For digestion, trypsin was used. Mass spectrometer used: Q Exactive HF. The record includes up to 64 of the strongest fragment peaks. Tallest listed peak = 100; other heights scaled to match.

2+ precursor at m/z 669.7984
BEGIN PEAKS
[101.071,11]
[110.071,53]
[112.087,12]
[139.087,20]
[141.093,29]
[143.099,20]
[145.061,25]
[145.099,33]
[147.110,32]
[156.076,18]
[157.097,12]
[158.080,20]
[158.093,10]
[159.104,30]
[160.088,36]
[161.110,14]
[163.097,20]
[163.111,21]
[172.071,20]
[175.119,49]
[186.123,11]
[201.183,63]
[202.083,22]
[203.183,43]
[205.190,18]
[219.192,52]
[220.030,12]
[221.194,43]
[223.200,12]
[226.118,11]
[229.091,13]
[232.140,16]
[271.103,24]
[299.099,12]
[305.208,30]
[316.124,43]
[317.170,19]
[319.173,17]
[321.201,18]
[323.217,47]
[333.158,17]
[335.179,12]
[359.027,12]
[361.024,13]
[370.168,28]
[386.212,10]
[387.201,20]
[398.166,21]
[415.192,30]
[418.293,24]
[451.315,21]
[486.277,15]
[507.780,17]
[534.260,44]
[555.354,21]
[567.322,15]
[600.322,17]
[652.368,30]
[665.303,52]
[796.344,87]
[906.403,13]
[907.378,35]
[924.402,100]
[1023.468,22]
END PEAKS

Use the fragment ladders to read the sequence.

The neutral mass of the precursor (m/z 669.7984, 2+) is 1337.582 Da.

y-ion ladder, read starting at the C-terminus, from H2O plus a proton (19.018):
y1 175.119: +156.101 = R
y2 232.140: +57.021 = G
y3 319.173: +87.033 = S
y5 534.260: +215.087 = possibly N + T, or Q + S (order not shown)
y6 665.303: +131.043 = M
y7 796.344: +131.041 = M
y8 924.402: +128.058 = Q
y9 1023.468: +99.066 = V
From the final y ion to the whole peptide (MH+): 315.12 = possibly E + W (order not shown)

Reading from the N-terminal end, the b series starts at a proton (1.007):
b2 145.061: +144.054 = possibly G + S (order not shown)
b3 202.083: +57.022 = G
b4 316.124: +114.041 = N
b5 415.192: +99.068 = V

That gives {144.054}GNVQMM{215.087}SGR; these steps do not settle the rest.

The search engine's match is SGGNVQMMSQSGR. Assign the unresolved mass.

The gap of 144.054 is SG, calculated 144.053.
The gap of 215.087 is SQ, calculated 215.091.
Total: 1337.582 Da calculated, 1337.582 Da from the precursor.

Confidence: near certain
Interpreted peaks:
ion	m/z
y1	175.119
y2	232.140
y3	319.173
y5	534.260
y6	665.303
y6++	333.158
y7	796.344
y8	924.402
y9	1023.468
b2	145.061
b3	202.083
b4	316.124
b5	415.192
y1-NH3	158.093
y8-H2O	906.403
y8-NH3	907.378
b4-NH3	299.099
b5-NH3	398.166
a5	387.201
int(GGN)	229.091
Q immonium	101.071
R-NH3 immonium	112.087